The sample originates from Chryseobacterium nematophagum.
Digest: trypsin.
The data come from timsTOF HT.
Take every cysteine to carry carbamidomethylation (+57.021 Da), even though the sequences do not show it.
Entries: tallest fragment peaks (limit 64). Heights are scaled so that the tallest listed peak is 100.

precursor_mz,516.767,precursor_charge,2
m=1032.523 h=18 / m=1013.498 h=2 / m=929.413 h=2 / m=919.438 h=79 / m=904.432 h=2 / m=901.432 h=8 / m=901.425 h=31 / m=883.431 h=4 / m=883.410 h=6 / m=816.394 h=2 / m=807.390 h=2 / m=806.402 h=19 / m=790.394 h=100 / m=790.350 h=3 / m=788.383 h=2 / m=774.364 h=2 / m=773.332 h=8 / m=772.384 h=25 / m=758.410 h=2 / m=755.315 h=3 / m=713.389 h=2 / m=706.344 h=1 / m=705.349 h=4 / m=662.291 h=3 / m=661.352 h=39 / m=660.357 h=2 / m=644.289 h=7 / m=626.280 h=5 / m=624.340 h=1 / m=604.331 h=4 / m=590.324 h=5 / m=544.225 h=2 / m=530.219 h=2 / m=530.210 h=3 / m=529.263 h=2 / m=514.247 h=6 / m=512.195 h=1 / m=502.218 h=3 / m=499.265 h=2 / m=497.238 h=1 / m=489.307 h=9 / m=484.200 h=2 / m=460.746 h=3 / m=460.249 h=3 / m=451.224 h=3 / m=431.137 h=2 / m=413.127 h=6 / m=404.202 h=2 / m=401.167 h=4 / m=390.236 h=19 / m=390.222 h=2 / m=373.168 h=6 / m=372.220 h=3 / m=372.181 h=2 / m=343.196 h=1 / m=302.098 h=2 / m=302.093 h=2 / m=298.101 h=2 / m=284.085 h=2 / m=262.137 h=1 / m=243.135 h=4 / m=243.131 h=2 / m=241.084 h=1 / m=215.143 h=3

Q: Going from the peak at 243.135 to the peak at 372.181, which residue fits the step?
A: The residue matching the gap of 129.046 is glutamate (E), residue mass 129.043.

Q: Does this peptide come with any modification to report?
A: The answer is no.

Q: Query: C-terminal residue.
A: Lysine, written K.

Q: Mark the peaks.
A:
262.137  y2
390.236  y3
489.307  y4
604.331  y5
661.352  y6
790.394  y7
919.438  y8
243.135  b2
372.181  b3
544.225  b5
372.220  y3-H2O
772.384  y7-H2O
901.425  y8-H2O
451.224  y8-H2O 2+
215.143  a2
1032.523  p
302.098  internal EGD
343.196  internal DVK
401.167  internal EGDV

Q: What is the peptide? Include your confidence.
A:
- IEEGDVKDK | 99%

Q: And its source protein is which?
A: T9SS C-terminal target domain-containing protein (D1632_11810, A0A3M7L6U2), residues 638 to 646.

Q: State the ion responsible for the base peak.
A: You are looking at y7 at m/z 790.394, which corresponds to the last 7 residues (EGDVKDK), charge 1+.